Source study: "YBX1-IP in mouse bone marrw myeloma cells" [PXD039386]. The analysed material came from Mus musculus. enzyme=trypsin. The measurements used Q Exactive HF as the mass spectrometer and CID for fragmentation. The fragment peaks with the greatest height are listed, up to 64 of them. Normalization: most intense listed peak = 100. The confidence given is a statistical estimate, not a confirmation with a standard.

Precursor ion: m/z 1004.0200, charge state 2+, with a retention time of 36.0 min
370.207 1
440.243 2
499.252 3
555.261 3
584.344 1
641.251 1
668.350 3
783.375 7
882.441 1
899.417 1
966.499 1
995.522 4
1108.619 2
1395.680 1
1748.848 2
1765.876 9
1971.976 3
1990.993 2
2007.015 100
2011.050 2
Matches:
#1 LQQELD[+57.0215]DLLVDLDHQR, probability 35%
#2 LQQELDD[+57.0215]LLVDLDHQR, probability 35%
Positional isomers that this scan does not fully resolve.
Measured neutral mass: 2006.025 Da
Peak annotations, assuming the first: y3 +HQR = 440.24, y4 +D = 555.26, y5 +L = 668.35, y6 +D = 783.38, y7 +V = 882.44, y8 +L = 995.52, y9 +L = 1108.62, y11 +D[+57.0215]D = 1395.68, y14 +QEL = 1765.88, b3 +LQQ = 370.21, b4 +E = 499.25, b7 +LD[+57.0215]D = 899.42, y14-17 = 1748.85, p = 2007.02